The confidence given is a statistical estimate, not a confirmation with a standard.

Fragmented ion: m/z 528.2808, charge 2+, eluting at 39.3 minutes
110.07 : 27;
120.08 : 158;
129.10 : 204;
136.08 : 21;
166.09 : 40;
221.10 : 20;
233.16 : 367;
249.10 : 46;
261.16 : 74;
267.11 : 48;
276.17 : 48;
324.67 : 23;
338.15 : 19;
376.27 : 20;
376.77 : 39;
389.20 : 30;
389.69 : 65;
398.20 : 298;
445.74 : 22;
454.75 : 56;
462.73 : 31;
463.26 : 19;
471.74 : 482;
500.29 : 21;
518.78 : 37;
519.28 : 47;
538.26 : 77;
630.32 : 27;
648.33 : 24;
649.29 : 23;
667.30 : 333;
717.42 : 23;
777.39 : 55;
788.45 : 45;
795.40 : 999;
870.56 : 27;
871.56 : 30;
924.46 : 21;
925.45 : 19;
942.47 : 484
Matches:
* IFKERESF, probability 99%
Modifications: none | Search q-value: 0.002 | Protein match: Activating signal cointegrator 1 complex subunit 1 (ASCC1, Q8N9N2) | Organism: Homo sapiens | Precursor neutral mass: 1054.547 Da | Order not fixed by the main ion series: R5-S7
Peak assignments:
- 120.08: immonium F
- 166.09: y(1)
- 233.16: a(2)
- 261.16: b(2)
- 276.17: int. FK
- 389.20: y(6)-H2O(2+)
- 389.69: y(6)-NH3(2+)
- 398.20: y(6)(2+)
- 445.74: b(7)(2+)
- 462.73: y(7)-H2O(2+)
- 471.74: y(7)(2+)
- 519.28: precursor-H2O(2+)
- 538.26: y(4)
- 649.29: y(5)-H2O
- 667.30: y(5)
- 777.39: y(6)-H2O
- 795.40: y(6)
- 924.46: y(7)-H2O
- 925.45: y(7)-NH3
- 942.47: y(7)

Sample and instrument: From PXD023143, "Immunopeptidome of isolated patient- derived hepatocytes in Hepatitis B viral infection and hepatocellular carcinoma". The analysed material came from Homo sapiens. Conditions of this sample: extract: HLA-I bound peptides (immunoprecipitation). Protease treatment was omitted before the peptides were measured. Tandem mass spectra were obtained on Orbitrap Fusion Lumos by means of HCD fragmentation.